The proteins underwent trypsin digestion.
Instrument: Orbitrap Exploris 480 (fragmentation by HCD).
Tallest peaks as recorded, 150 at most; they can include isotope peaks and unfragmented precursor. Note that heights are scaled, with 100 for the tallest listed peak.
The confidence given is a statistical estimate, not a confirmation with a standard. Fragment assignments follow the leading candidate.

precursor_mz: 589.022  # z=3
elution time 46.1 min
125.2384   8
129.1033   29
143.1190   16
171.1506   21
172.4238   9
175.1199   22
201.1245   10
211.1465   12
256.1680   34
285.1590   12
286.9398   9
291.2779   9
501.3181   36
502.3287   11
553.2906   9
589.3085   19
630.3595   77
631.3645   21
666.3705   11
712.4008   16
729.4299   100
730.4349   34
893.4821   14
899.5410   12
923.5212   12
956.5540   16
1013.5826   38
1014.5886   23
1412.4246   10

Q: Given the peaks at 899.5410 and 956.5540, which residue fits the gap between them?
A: Gap of 57.0130 observed, consistent with residue mass 57.0215 for glycine (G).

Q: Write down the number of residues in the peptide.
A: It contains 19 residues.

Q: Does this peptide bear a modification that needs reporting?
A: No, none to report.

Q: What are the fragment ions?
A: 175.12: y1 | 256.17: b3 | 285.16: int. GLGG | 501.32: y4 | 630.36: y5 | 631.36: y5 isotope | 712.40: y6-NH3 | 729.43: y6 | 730.43: y6 isotope | 899.54: y8 | 956.55: y9 | 1013.58: y10 | 1014.59: y10 isotope

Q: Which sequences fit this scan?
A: AALVGLGGLGGGIVENLVR
Conf.: secure, 99%

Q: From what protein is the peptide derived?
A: Thiamine biosynthesis protein ThiF (C3Y92_01790, A0A4P6I5N4, Solidesulfovibrio carbinolicus), residues 86 to 104.

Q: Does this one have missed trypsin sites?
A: No.

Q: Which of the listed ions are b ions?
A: b3.